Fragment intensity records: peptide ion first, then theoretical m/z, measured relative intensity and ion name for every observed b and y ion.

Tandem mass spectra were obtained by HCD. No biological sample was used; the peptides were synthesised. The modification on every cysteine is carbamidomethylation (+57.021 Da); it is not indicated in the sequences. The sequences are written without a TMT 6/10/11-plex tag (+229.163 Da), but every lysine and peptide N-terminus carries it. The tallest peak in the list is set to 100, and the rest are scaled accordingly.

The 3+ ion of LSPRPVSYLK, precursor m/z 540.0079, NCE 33
#1 935.576 | 52 = y(6)
#2 838.524 | 6 = y(5)
#3 739.455 | 67 = y(4)
#4 683.440 | 6 = b(4)
#5 652.423 | 24 = y(3)
#6 638.385 | 42 = y(9) 2+
#7 621.874 | 24 = b(9) 2+
#8 594.869 | 18 = y(8) 2+
#9 565.332 | 12 = b(8) 2+
#10 489.360 | 55 = y(2)
#11 483.800 | 12 = b(7) 2+
#12 468.292 | 12 = y(6) 2+
#13 440.284 | 9 = b(6) 2+
#14 430.286 | 36 = b(2)
#15 376.276 | 61 = y(1)
#16 343.254 | 21 = b(1)
#17 342.224 | 100 = b(4) 2+

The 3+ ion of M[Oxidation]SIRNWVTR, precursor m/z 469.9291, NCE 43
#1 675.357 | 33 = y(5)
#2 577.322 | 2 = b(3)
#3 561.314 | 30 = y(4)
#4 516.291 | 43 = y(8) 2+
#5 472.775 | 69 = y(7) 2+
#6 464.238 | 8 = b(2)
#7 424.237 | 4 = b(5) 2+
#8 416.233 | 7 = y(6) 2+
#9 377.206 | 7 = b(1)
#10 375.235 | 43 = y(3)
#11 367.215 | 3 = b(4) 2+
#12 281.161 | 2 = y(4) 2+
#13 276.167 | 36 = y(2)
#14 175.119 | 100 = y(1)

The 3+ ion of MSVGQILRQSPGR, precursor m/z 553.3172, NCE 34
#1 958.559 | 6 = b(7)
#2 845.475 | 18 = b(6)
#3 742.416 | 35 = b(12) 2+
#4 732.391 | 53 = b(5)
#5 665.379 | 20 = b(10) 2+
#6 649.370 | 20 = y(12) 2+
#7 605.854 | 4 = y(11) 2+
#8 604.333 | 22 = b(4)
#9 557.834 | 12 = b(8) 2+
#10 547.311 | 39 = b(3)
#11 544.284 | 24 = y(5)
#12 463.780 | 4 = y(8) 2+
#13 448.243 | 20 = b(2)
#14 416.225 | 14 = y(4)
#15 407.238 | 4 = y(7) 2+
#16 361.211 | 10 = b(1)
#17 329.193 | 18 = y(3)
#18 175.119 | 100 = y(1)
#19 165.100 | 2 = y(3) 2+

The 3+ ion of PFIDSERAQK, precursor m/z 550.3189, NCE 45
#1 1322.727 | 7 = y(9)
#2 1175.658 | 5 = y(8)
#3 947.547 | 7 = y(6)
#4 918.477 | 12 = b(6)
#5 789.434 | 22 = b(5)
#6 731.473 | 2 = y(4)
#7 702.402 | 69 = b(4)
#8 661.867 | 3 = y(9) 2+
#9 587.375 | 21 = b(3)
#10 575.371 | 48 = y(3)
#11 537.793 | 7 = b(7) 2+
#12 531.791 | 3 = y(7) 2+
#13 504.334 | 31 = y(2)
#14 474.291 | 100 = b(2)
#15 430.761 | 2 = y(5) 2+
#16 376.276 | 62 = y(1)
#17 366.240 | 28 = y(4) 2+
#18 327.223 | 3 = b(1)

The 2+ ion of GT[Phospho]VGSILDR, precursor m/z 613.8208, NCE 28
#1 1052.523 | 13 = b(8)
#2 937.496 | 5 = b(7)
#3 824.412 | 2 = b(6)
#4 759.436 | 49 = y(7)
#5 711.328 | 2 = b(5)
#6 660.367 | 20 = y(6)
#7 624.296 | 6 = b(4)
#8 603.346 | 6 = y(5)
#9 567.274 | 6 = b(3)
#10 516.314 | 6 = y(4)
#11 468.206 | 39 = b(2)
#12 403.230 | 7 = y(3)
#13 290.146 | 7 = y(2)
#14 287.192 | 8 = b(1)
#15 175.119 | 100 = y(1)

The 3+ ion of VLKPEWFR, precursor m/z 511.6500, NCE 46
#1 734.362 | 42 = y(5)
#2 637.309 | 6 = y(4)
#3 602.856 | 7 = y(7) 2+
#4 513.342 | 49 = b(5) 2+
#5 508.267 | 38 = y(3)
#6 442.323 | 35 = b(2)
#7 400.294 | 43 = b(3) 2+
#8 329.239 | 68 = b(1)
#9 322.187 | 14 = y(2)
#10 175.119 | 100 = y(1)

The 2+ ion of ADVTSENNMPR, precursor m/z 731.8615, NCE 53
#1 946.468 | 2 = b(7)
#2 832.425 | 5 = b(6)
#3 703.382 | 7 = b(5)
#4 631.298 | 3 = y(5)
#5 616.350 | 12 = b(4)
#6 517.255 | 3 = y(4)
#7 515.303 | 21 = b(3)
#8 416.234 | 100 = b(2)
#9 403.212 | 3 = y(3)
#10 316.153 | 5 = y(5) 2+
#11 301.207 | 21 = b(1)
#12 272.172 | 25 = y(2)
#13 175.119 | 29 = y(1)

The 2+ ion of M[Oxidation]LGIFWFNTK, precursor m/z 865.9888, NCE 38
#1 1354.772 | 13 = y(9)
#2 1241.688 | 28 = y(8)
#3 1184.667 | 12 = y(7)
#4 1071.583 | 60 = y(6)
#5 924.514 | 68 = y(5)
#6 807.464 | 16 = b(5)
#7 738.435 | 96 = y(4)
#8 660.395 | 23 = b(4)
#9 591.366 | 86 = y(3)
#10 547.311 | 24 = b(3)
#11 490.290 | 11 = b(2)
#12 477.323 | 69 = y(2)
#13 377.206 | 46 = b(1)
#14 376.276 | 100 = y(1)

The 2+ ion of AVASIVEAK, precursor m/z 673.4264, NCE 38
#1 1045.646 | 22 = y(8)
#2 970.577 | 12 = b(8)
#3 946.577 | 36 = y(7)
#4 899.540 | 34 = b(7)
#5 875.540 | 32 = y(6)
#6 788.508 | 17 = y(5)
#7 770.497 | 38 = b(6)
#8 675.424 | 57 = y(4)
#9 671.429 | 52 = b(5)
#10 576.355 | 50 = y(3)
#11 558.345 | 74 = b(4)
#12 471.313 | 57 = b(3)
#13 447.313 | 73 = y(2)
#14 400.276 | 82 = b(2)
#15 376.276 | 49 = y(1)
#16 301.207 | 100 = b(1)

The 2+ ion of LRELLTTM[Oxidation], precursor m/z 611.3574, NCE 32
#1 1056.661 | 32 = b(7)
#2 955.614 | 41 = b(6)
#3 854.566 | 51 = b(5)
#4 741.482 | 17 = b(4)
#5 628.398 | 20 = b(3)
#6 594.317 | 7 = y(5)
#7 528.834 | 83 = b(7) 2+
#8 499.355 | 12 = b(2)
#9 478.311 | 66 = b(6) 2+
#10 427.787 | 51 = b(5) 2+
#11 371.245 | 24 = b(4) 2+
#12 368.149 | 17 = y(3)
#13 343.254 | 29 = b(1)
#14 267.101 | 59 = y(2)
#15 166.053 | 100 = y(1)

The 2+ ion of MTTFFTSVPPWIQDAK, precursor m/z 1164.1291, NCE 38
#1 1183.667 | 100 = y(8)
#2 1144.591 | 16 = b(8)
#3 1086.615 | 22 = y(7)
#4 1045.523 | 38 = b(7)
#5 989.562 | 17 = y(6)
#6 958.491 | 35 = b(6)
#7 857.443 | 42 = b(5)
#8 803.482 | 19 = y(5)
#9 710.374 | 52 = b(4)
#10 690.398 | 29 = y(4)
#11 592.337 | 11 = y(8) 2+
#12 563.306 | 44 = b(3)
#13 562.340 | 22 = y(3)
#14 462.258 | 22 = b(2)
#15 447.313 | 97 = y(2)
#16 376.276 | 57 = y(1)
#17 361.211 | 33 = b(1)

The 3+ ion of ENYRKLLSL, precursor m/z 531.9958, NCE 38
#1 802.560 | 23 = y(5)
#2 792.420 | 15 = b(4)
#3 636.319 | 38 = b(3)
#4 631.885 | 12 = b(6) 2+
#5 618.387 | 96 = y(8) 2+
#6 561.366 | 38 = y(7) 2+
#7 479.834 | 8 = y(6) 2+
#8 473.256 | 100 = b(2)
#9 396.714 | 54 = b(4) 2+
#10 359.213 | 65 = b(1)
#11 332.218 | 8 = y(3)
#12 219.134 | 100 = y(2)
#13 132.102 | 46 = y(1)